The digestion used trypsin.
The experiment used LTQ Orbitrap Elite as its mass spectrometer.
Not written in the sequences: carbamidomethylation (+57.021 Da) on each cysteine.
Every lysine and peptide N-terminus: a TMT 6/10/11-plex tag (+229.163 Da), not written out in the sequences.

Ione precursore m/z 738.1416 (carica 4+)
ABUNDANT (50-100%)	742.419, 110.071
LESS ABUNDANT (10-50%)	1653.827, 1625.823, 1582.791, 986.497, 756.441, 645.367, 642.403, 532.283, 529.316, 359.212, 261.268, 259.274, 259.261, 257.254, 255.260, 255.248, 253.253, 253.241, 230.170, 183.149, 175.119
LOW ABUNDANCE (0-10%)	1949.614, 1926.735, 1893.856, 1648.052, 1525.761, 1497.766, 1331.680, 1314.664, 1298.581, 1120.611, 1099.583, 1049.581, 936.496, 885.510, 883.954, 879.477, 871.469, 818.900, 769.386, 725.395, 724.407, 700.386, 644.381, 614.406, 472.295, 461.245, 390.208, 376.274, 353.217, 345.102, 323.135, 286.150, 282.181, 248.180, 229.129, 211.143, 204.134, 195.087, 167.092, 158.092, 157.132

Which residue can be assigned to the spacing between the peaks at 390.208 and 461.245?
Between the peaks lies a gap of 71.037, matching alanine (A), for which the residue mass is 71.037.

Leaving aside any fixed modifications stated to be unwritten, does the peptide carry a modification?
Yes, as follows: oxidation on M11.

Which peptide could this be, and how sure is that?
- ELGLNNDITNM(+15.99)AGGAIALGHPLAASGAR (firm, 98%)

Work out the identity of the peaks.
110.07 -> Imm-H, 158.09 -> y1-NH3+, 167.09 -> internal-GH-CO, 175.12 -> y1+, 183.15 -> internal-PL-CO, 195.09 -> internal-GH, 211.14 -> internal-PL, 229.13 -> y2-NH3+, 230.17 -> tag ion, 282.18 -> internal-PLA, 286.15 -> y3-NH3+, 353.22 -> internal-PLAA, 359.21 -> b1+, 390.21 -> y4+, 461.25 -> y5+, 472.30 -> b2+, 529.32 -> b3+, 532.28 -> y6+, 614.41 -> a4+, 642.40 -> b4+, 645.37 -> y7+, 724.41 -> y8-H2O+, 725.40 -> y8-NH3+, 742.42 -> y8+, 756.44 -> b5+, 879.48 -> y9+, 936.50 -> y10+, 1049.58 -> y11+, 1120.61 -> y12+

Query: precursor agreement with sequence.
The expected m/z is 738.1408, making the error +1.1 ppm.

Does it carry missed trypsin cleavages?
None.